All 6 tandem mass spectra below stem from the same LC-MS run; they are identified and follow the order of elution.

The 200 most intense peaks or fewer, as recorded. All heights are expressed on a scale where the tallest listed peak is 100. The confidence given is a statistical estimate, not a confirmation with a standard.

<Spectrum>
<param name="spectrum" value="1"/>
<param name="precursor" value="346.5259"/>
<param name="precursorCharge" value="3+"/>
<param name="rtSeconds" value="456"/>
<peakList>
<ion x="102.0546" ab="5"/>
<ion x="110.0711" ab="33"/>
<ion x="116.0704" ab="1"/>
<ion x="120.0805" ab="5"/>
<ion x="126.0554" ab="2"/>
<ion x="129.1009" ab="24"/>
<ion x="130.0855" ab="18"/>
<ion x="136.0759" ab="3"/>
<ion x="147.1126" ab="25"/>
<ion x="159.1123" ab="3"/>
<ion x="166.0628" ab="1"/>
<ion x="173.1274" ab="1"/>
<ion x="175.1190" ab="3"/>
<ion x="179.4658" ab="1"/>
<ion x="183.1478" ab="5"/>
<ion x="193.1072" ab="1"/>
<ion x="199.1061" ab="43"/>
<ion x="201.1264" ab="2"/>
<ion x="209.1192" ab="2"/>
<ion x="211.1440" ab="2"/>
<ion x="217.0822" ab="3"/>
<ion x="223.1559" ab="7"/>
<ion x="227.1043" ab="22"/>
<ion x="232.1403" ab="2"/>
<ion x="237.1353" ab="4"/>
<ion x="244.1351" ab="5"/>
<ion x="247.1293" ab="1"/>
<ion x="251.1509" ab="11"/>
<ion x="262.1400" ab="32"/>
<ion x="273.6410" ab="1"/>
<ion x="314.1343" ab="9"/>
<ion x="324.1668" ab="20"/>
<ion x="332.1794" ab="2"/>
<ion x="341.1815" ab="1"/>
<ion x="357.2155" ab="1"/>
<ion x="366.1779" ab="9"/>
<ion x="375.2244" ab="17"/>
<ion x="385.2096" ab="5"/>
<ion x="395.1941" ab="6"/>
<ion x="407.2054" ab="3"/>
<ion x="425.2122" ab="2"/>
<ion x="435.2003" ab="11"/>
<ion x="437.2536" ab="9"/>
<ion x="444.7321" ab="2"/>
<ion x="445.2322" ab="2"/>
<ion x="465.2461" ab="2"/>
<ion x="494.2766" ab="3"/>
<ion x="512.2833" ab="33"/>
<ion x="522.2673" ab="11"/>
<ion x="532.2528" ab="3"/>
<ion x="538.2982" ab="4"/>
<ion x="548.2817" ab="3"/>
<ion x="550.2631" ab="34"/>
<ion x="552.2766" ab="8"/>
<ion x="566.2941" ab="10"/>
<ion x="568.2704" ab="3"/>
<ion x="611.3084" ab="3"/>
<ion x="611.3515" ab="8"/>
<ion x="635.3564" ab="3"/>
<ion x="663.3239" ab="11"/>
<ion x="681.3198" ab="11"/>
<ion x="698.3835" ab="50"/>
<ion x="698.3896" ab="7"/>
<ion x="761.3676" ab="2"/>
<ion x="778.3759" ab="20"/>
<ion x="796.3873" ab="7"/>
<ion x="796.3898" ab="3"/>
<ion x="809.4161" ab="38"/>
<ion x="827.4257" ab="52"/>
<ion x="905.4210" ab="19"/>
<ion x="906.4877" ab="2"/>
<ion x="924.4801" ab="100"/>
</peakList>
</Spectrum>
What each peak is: y1 +K 147.1126 | y2 +D 262.1400 | y3 +I 375.2244 | y4 +H 512.2833 | y5 +V 611.3515 | y6 +S 698.3835 | y7 +E 827.4257 | y8 +P 924.4801 | b2 +LP 211.1440 | b6(2+) 332.1794 | y1-H2O 129.1009 | y1-NH3 130.0855 | y3-H2O 357.2155 | y4-H2O 494.2766 | y6-NH3(2+) 341.1815 | y7-H2O 809.4161 | a2 183.1478 | internal-PE-CO 199.1061 | internal-ES 217.0822 | internal-HI-CO 223.1559 | internal-PE 227.1043 | internal-VH 237.1353 | internal-HI 251.1509 | internal-PES 314.1343 | internal-SVH 324.1668 | internal-HID 366.1779 | internal-SVHI 437.2536 | internal-VHID 465.2461 | internal-PESVH 550.2631 | imm E 102.0546 | imm H 110.0711
Best candidate: LPESVHIDK
Certainty: 0.99
Calculated mass: 1036.5553 Da
Matched intensity: 76%
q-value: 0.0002
Residues the ladder does not order: none

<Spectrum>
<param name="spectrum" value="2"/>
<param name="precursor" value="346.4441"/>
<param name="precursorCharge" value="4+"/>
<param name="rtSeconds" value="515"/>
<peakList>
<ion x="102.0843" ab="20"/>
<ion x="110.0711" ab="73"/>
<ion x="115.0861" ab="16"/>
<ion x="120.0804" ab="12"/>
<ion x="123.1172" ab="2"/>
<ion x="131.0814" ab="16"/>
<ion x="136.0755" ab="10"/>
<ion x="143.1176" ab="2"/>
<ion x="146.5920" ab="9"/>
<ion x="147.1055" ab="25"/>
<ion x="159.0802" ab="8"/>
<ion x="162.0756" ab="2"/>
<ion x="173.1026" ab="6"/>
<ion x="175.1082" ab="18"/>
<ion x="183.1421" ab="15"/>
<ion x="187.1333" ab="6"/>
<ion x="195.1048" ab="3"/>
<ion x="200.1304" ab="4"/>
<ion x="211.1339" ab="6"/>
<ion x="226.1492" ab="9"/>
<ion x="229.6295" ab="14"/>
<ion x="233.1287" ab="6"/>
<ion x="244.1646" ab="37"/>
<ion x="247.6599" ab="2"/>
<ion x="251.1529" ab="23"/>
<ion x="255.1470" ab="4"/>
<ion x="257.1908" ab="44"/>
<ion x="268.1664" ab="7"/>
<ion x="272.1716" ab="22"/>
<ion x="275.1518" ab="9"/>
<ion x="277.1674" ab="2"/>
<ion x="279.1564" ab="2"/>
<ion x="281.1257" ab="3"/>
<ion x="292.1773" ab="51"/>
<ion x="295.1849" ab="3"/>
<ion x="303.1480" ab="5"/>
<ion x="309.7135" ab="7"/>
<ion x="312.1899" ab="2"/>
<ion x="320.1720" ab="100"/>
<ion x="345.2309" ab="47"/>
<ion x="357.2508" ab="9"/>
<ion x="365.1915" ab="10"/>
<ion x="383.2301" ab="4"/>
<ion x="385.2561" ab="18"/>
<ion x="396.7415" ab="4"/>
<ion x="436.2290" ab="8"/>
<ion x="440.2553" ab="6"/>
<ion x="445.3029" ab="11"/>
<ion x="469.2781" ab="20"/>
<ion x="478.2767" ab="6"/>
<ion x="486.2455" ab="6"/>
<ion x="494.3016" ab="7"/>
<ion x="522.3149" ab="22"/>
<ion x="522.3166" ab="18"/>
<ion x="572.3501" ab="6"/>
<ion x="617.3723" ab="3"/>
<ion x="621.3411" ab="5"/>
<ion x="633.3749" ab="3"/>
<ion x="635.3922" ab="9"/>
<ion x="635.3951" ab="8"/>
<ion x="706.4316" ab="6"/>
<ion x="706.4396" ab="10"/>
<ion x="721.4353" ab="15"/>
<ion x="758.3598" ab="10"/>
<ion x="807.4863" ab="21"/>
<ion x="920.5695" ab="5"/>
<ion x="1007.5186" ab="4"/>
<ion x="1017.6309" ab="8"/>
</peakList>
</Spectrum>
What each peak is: y2 +PK 244.1646 | y3 +L 357.2508 | y4 +H 494.3016 | y4(2+) 247.6599 | y6 +NL 721.4353 | y7(2+) +A 396.7415 | y8(2+) +S 440.2553 | b2 +RY 320.1720 | b2-NH3 303.1480 | b4-H2O 486.2455 | b7-H2O 758.3598 | b8-H2O(2+) 436.2290 | a2 292.1773 | internal-NLH 365.1915 | internal-NLHL 478.2767 | imm H 110.0711 | imm Y 136.0755
Best candidate: RYPSSANLHLPK
Certainty: 0.99
Calculated mass: 1381.7466 Da
Matched intensity: 39%
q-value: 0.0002
Residues the ladder does not order: R1-Y2, P3-S4, N7-L8, P11-K12

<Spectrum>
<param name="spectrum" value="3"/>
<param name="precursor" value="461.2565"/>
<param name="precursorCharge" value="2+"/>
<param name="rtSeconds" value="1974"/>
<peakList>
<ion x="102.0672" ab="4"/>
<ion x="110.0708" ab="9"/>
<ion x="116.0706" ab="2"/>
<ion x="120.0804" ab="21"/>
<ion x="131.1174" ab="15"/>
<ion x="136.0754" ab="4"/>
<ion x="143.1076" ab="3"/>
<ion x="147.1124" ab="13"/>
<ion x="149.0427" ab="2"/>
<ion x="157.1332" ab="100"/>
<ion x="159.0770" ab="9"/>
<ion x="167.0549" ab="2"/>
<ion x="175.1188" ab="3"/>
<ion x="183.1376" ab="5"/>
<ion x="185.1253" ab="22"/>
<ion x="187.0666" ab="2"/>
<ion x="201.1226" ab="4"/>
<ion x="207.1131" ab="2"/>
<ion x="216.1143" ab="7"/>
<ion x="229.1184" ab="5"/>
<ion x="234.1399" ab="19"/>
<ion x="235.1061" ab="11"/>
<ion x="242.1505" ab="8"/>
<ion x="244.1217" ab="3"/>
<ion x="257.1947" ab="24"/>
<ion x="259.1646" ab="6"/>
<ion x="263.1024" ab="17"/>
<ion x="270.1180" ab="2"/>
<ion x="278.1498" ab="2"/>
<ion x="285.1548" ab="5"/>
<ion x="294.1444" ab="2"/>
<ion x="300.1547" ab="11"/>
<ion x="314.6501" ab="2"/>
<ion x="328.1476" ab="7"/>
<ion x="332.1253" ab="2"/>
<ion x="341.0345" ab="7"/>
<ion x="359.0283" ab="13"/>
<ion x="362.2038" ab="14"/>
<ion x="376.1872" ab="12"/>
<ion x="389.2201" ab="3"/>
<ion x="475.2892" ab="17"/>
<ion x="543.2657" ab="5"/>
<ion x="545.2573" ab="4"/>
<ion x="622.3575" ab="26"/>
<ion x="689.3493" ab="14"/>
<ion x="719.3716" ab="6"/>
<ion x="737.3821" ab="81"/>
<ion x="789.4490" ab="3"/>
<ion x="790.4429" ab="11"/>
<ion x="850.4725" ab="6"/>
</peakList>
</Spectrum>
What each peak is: y1 +K 147.1124 | y3 +QS 362.2038 | y4 +L 475.2892 | y5 +F 622.3575 | y6 +D 737.3821 | y7 +L 850.4725 | b2 +AL 185.1253 | b3 +D 300.1547 | y6-H2O 719.3716 | a2 157.1332 | internal-LD-CO 201.1226 | internal-LD 229.1184 | internal-DF-CO 235.1061 | internal-LQ 242.1505 | internal-DF 263.1024 | internal-LDF 376.1872 | internal-FLQ 389.2201 | imm F 120.0804
Best candidate: ALDFLQSK
Certainty: 0.99
Calculated mass: 920.4967 Da
Matched intensity: 65%
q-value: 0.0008
Residues the ladder does not order: Q6-S7

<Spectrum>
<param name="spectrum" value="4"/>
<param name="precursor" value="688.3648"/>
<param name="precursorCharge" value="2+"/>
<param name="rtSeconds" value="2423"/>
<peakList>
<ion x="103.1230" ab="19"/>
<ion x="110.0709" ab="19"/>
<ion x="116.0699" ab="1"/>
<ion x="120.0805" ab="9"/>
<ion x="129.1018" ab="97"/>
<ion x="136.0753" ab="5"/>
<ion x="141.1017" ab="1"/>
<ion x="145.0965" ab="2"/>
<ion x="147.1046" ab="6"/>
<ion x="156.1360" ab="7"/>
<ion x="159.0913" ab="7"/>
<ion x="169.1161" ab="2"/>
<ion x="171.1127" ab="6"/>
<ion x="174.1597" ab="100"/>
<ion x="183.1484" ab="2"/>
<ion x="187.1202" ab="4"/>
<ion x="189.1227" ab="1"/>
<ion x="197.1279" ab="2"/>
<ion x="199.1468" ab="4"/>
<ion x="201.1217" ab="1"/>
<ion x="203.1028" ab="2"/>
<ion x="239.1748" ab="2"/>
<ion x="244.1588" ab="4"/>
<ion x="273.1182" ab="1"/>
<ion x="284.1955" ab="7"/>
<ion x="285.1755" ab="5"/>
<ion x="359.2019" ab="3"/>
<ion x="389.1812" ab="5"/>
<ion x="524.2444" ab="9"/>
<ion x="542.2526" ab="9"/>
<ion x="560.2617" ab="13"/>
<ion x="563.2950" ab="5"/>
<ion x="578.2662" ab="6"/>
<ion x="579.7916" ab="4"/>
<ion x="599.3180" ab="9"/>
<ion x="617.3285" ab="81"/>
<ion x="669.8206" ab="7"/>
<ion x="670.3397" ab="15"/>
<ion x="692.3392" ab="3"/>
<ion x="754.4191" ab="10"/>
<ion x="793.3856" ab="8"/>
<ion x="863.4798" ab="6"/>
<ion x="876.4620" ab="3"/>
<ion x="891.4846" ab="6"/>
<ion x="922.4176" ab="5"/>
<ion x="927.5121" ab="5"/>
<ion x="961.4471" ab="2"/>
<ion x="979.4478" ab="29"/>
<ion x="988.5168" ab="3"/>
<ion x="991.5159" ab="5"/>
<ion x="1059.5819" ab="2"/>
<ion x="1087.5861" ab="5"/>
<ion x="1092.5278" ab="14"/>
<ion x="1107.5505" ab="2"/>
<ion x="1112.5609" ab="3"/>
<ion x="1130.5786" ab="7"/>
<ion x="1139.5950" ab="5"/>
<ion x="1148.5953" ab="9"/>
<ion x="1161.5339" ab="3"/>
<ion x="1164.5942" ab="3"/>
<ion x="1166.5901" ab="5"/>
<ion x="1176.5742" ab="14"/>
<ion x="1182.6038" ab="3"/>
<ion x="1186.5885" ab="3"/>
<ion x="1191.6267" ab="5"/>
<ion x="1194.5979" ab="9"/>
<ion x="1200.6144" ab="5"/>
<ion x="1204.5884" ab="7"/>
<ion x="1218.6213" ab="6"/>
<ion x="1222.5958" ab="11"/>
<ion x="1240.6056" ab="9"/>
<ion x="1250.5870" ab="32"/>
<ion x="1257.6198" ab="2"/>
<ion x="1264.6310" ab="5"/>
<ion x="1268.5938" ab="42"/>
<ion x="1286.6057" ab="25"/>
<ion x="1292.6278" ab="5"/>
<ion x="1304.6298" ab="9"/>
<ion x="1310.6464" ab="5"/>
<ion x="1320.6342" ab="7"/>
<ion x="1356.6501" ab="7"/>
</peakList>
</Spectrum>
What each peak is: y3 +PSR 359.2019 | y5 +GF 563.2950 | y6 +E 692.3392 | y7 +T 793.3856 | y8 +E 922.4176 | y9 +G 979.4478 | y10 +I 1092.5278 | b2 +IG 171.1127 | b3 +I 284.1955 | y9-H2O 961.4471 | imm F 120.0805
Best candidate: IGIIGETEGFPSR
Certainty: 0.90
Calculated mass: 1374.7143 Da
Matched intensity: 11%
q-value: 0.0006
Residues the ladder does not order: I1-G2, G9-F10, P11-R13

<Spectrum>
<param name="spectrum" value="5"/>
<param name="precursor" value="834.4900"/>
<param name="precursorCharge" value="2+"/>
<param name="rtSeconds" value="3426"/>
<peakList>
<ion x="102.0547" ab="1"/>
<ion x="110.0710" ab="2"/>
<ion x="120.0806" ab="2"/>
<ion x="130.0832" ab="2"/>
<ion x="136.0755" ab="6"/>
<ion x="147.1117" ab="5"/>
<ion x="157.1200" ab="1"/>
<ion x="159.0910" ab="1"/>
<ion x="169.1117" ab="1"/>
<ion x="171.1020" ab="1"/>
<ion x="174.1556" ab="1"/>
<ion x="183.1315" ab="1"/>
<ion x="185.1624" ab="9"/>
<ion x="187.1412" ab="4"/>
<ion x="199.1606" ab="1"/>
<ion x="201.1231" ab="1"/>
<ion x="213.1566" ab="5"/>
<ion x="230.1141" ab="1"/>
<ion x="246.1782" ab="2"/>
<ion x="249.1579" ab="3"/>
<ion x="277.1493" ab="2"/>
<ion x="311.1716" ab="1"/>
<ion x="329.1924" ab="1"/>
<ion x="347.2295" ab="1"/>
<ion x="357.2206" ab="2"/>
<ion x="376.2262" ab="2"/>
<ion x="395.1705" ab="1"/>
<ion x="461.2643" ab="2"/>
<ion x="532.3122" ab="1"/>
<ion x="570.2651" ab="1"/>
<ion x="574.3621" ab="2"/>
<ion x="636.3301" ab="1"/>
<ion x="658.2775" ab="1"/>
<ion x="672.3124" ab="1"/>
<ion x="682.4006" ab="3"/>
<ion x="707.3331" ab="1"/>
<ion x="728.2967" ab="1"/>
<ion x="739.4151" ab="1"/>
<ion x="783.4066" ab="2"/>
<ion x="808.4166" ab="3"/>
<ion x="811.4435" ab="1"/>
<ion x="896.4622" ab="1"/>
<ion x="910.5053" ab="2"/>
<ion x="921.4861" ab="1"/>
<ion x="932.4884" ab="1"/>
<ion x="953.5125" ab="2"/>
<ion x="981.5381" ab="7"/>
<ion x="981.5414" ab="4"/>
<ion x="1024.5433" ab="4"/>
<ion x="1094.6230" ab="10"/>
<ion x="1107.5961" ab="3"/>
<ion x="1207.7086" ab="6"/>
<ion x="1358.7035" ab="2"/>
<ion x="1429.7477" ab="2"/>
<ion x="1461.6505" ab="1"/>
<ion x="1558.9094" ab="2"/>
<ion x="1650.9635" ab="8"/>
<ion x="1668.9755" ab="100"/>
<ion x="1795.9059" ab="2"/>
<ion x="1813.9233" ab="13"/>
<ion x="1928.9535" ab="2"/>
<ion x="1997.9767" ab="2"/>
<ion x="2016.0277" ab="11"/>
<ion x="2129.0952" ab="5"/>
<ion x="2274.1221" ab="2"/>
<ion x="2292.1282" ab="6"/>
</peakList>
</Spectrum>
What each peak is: y1 +K 147.1117 | y2 +V 246.1782 | y3 +T 347.2295 | y4 +N 461.2643 | y5 +I 574.3621 | b2 +SI 201.1231 | b3 +R 357.2206 | b6 +PLD 682.4006 | b8 +VE 910.5053 | b9 +A 981.5381 | b10 +I 1094.6230 | b11 +I 1207.7086 | imm E 102.0547
Best candidate: SIRPLDVEAIINTVK
Certainty: 0.99
Calculated mass: 1666.9618 Da
Matched intensity: 16%
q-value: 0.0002
Residues the ladder does not order: S1-I2, P4-D6, V7-E8

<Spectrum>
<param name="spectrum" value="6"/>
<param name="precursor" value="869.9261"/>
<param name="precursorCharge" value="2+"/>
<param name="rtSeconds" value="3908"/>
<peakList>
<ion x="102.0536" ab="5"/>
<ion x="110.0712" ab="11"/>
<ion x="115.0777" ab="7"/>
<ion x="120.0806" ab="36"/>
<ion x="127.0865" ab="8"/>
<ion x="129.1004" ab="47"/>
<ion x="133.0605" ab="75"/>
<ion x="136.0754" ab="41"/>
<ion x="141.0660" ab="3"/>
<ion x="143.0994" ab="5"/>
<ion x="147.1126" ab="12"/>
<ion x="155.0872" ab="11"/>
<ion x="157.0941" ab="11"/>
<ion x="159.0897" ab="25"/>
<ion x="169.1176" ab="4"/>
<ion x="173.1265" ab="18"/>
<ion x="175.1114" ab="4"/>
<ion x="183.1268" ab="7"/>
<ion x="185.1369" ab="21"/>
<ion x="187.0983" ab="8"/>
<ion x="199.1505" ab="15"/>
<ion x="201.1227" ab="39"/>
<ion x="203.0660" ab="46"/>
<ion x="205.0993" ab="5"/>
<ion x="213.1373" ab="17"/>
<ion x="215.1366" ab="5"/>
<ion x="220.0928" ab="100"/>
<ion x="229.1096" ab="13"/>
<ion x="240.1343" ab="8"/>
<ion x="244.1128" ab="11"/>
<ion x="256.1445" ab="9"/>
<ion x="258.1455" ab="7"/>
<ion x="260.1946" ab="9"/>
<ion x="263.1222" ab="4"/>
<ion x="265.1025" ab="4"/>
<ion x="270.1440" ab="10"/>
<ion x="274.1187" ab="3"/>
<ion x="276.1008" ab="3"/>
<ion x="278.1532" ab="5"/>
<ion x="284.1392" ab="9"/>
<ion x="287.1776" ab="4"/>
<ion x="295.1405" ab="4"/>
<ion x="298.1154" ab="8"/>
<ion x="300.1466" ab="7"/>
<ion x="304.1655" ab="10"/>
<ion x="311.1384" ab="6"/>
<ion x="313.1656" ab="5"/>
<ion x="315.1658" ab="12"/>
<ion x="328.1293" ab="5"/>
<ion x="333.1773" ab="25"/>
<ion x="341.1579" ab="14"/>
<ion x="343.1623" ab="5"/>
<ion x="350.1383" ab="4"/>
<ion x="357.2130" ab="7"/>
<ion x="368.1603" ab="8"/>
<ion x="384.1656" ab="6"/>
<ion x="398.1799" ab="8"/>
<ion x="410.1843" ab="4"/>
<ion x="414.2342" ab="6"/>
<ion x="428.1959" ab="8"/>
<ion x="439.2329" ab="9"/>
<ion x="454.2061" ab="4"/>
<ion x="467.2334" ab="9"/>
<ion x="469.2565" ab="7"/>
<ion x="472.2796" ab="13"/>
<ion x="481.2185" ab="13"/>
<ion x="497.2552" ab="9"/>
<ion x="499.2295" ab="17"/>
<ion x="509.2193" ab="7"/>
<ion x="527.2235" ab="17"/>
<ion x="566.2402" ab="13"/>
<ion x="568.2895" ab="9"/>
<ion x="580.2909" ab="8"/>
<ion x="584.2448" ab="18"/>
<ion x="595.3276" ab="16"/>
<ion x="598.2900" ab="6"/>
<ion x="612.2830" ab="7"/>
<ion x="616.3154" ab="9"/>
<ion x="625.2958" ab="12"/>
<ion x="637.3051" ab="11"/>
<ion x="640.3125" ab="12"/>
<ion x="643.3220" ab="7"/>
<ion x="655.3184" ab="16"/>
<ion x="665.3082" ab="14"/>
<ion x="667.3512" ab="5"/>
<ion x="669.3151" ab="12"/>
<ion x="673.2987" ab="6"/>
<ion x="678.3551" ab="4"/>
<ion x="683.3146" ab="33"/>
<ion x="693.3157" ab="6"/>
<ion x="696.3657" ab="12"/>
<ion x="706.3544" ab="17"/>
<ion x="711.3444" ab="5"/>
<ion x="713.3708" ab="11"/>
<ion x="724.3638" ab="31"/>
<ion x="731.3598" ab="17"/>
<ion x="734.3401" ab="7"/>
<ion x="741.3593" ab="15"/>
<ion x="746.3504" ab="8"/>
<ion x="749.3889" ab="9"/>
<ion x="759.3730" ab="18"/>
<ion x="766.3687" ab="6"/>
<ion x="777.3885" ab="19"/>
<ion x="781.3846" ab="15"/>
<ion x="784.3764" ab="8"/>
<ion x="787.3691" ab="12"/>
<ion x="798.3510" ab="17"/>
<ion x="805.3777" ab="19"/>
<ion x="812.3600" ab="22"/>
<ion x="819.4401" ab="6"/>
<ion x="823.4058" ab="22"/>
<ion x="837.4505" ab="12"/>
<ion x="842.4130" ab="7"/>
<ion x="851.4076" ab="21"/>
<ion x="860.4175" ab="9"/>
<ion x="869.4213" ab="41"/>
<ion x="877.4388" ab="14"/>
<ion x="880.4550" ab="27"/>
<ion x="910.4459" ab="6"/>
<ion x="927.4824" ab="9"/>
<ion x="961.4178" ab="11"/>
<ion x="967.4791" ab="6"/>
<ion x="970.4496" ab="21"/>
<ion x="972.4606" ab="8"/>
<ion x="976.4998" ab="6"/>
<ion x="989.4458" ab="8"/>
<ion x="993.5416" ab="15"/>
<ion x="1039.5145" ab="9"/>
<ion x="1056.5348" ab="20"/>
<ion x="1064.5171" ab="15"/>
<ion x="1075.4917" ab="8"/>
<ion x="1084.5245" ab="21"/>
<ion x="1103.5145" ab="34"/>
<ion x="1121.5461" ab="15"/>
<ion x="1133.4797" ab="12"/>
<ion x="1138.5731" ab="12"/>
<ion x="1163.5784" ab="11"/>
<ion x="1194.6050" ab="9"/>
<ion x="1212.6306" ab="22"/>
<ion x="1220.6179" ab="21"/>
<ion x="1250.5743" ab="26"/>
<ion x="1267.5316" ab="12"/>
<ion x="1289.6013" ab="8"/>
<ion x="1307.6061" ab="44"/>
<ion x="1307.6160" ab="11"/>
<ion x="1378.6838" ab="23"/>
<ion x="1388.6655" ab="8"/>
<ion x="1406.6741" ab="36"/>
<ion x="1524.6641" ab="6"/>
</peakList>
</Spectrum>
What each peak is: y1 +N 133.0605 | y2 +S 220.0928 | y3 +L 333.1773 | y9 1056.5348 | y11 +GV 1212.6306 | b5 527.2235 | b6 +G 584.2448 | b7 +V 683.3146 | b8 +E 812.3600 | b10 +KY 1103.5145 | b11 +F 1250.5743 | b12 +G 1307.6061 | b13 +V 1406.6741 | y2-NH3 203.0660 | y3-H2O 315.1658 | y4-H2O 414.2342 | y7-H2O 781.3846 | y9-NH3 1039.5145 | y10-NH3 1138.5731 | y11-H2O 1194.6050 | b5-H2O 509.2193 | b6-H2O 566.2402 | b7-H2O 665.3082 | b12-H2O 1289.6013 | b13-H2O 1388.6655 | a5 499.2295 | a7 655.3184 | a13 1378.6838 | internal-LS-CO 173.1265 | internal-LS 201.1227 | internal-EK-H2O 240.1343 | internal-PW-CO 256.1445 | internal-EK 258.1455 | internal-PW 284.1392 | internal-FGV 304.1655 | internal-YF 311.1384 | internal-GPW 341.1579 | internal-VEK 357.2130 | internal-YFG 368.1603 | internal-GPWG 398.1799 | internal-KYF 439.2329 | imm E 102.0536 | imm F 120.0806 | imm Y 136.0754 | imm W 159.0897
Best candidate: ADGPWGVEKYFGVLSN
Certainty: 0.99
Calculated mass: 1737.8362 Da
Matched intensity: 46%
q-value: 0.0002
Residues the ladder does not order: A1-W5, K9-Y10

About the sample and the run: Enzyme: trypsin.